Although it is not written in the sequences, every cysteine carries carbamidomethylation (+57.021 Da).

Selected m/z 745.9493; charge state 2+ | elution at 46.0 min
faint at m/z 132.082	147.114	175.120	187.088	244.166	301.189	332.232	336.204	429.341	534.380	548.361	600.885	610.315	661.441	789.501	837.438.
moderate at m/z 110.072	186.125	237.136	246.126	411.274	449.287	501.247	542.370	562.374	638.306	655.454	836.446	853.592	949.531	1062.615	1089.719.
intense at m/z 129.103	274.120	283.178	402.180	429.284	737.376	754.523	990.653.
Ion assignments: {"147.114": "y1+", "332.232": "y3+", "429.284": "y4+", "542.370": "y5+", "655.454": "y6+", "754.523": "y7+", "853.592": "y8+", "990.653": "y9+", "1089.719": "y10+", "274.120": "b2+", "402.180": "b3+", "501.247": "b4+", "638.306": "b5+", "737.376": "b6+", "836.446": "b7+", "949.531": "b8+", "1062.615": "b9+", "129.103": "y1-H2O+", "411.274": "y4-H2O+", "600.885": "y11-NH3++", "246.126": "a2+", "610.315": "a5+", "186.125": "GK internal", "237.136": "VH internal", "283.178": "PGK internal", "336.204": "VHV internal", "449.287": "HVVL internal", "110.072": "imm H"}
Proposed sequence: SWQVHVVLLPGKK - 0.99
Mods: none | Chemical formula: C71H115N19O16 | Theoretical neutral mass: 1489.8769 Da | Precursor mass error: +4.8 ppm | Share of listed intensity explained: 89% | Protein: Synaptotagmin-16 (SYT16, Q17RD7) | Taxon: Homo sapiens | Residues the ladder does not order: S1-W2, G11-K12

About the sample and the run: Material from Homo sapiens was analysed. Fragmentation by HCD.